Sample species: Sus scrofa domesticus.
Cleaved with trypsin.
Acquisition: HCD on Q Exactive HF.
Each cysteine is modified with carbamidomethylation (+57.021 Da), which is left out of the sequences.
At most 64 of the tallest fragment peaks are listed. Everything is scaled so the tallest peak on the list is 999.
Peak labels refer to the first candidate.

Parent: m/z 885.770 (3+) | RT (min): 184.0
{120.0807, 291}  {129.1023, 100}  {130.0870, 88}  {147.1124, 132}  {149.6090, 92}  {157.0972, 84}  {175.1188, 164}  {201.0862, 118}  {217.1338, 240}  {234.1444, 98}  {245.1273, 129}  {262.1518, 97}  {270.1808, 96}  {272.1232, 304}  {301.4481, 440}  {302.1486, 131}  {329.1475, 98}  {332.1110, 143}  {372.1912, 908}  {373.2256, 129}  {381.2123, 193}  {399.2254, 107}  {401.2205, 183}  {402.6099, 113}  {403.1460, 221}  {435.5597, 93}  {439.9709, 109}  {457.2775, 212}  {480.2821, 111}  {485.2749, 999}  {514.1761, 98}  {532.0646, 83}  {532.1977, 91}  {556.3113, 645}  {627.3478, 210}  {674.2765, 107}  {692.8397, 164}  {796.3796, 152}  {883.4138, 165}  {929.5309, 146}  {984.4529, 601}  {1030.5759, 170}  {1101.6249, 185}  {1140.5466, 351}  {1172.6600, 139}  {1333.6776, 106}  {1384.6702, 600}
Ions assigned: 120.0807 -> imm. F, 129.1023 -> y1-H2O, 130.0870 -> y1-NH3, 147.1124 -> y1, 157.0972 -> GV internal, 201.0862 -> AE internal, 217.1338 -> PF-CO internal, 234.1444 -> y2, 245.1273 -> PF internal, 272.1232 -> AAE internal, 302.1486 -> PFG internal, 372.1912 -> b3, 381.2123 -> y3, 401.2205 -> PFGV internal, 403.1460 -> ATDD internal, 457.2775 -> a4, 480.2821 -> y4, 485.2749 -> b4, 556.3113 -> b5, 627.3478 -> b6, 692.8397 -> y13^2, 796.3796 -> y7, 883.4138 -> y8, 984.4529 -> y9, 1140.5466 -> y11, 1384.6702 -> y13
Sequence: (-17.03)-QFLLAAEATDDIPFGVTSNSDVFSK, 99%
Elemental formula: C120H179N27O41
Calculated mass: 2654.2752 Da
Bonds covered: 13 of 24
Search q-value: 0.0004
Precursor neutral mass: 2654.288 Da